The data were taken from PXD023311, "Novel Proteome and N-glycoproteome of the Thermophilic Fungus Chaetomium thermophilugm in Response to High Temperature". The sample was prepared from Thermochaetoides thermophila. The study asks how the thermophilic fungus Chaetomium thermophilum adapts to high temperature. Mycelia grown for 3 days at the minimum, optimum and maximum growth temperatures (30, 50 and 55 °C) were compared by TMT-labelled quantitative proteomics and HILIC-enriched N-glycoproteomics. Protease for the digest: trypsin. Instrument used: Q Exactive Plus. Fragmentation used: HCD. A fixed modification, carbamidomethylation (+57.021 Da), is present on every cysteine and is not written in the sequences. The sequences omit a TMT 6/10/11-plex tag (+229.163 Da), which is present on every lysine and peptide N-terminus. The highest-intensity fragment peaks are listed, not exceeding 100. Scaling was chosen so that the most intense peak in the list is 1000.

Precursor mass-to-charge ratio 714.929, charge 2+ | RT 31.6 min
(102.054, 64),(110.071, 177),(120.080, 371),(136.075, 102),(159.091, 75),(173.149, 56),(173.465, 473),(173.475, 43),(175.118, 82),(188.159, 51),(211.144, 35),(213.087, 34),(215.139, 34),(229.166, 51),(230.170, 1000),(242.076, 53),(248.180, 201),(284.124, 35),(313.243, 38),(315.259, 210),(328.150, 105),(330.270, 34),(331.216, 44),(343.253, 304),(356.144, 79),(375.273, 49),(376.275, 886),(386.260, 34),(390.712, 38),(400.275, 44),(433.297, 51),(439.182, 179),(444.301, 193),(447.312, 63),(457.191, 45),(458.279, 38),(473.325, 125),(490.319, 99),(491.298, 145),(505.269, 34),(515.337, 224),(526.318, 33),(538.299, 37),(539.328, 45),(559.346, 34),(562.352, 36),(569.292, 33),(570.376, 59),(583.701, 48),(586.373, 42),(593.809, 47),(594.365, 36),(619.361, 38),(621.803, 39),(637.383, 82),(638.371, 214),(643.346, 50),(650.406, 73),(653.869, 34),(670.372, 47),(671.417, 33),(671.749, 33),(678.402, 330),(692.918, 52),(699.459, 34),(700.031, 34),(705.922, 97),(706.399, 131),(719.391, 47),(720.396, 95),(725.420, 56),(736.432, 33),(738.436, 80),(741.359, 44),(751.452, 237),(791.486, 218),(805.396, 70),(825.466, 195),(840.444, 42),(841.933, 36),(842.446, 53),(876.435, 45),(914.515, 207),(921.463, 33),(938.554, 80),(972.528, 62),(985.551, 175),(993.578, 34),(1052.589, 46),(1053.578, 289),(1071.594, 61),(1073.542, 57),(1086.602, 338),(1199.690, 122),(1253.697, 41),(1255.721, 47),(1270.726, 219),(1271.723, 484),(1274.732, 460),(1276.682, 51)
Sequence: LTAYLFDK
Probability: 99%
Close rivals: none found
Theoretical neutral mass: 1427.8430 Da
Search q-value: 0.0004
Residues whose order the peaks leave open: none
Peak labels:
120.080: imm. F
136.075: imm. Y
230.170: tag ion
315.259: a1
343.253: b1
376.275: y1
444.301: b2
491.298: y2
515.337: b3
638.371: y3
650.406: a4
678.402: b4
705.922: prec-H2O++
751.452: y4
791.486: b5
914.515: y5
938.554: b6
985.551: y6
1053.578: b7
1086.602: y7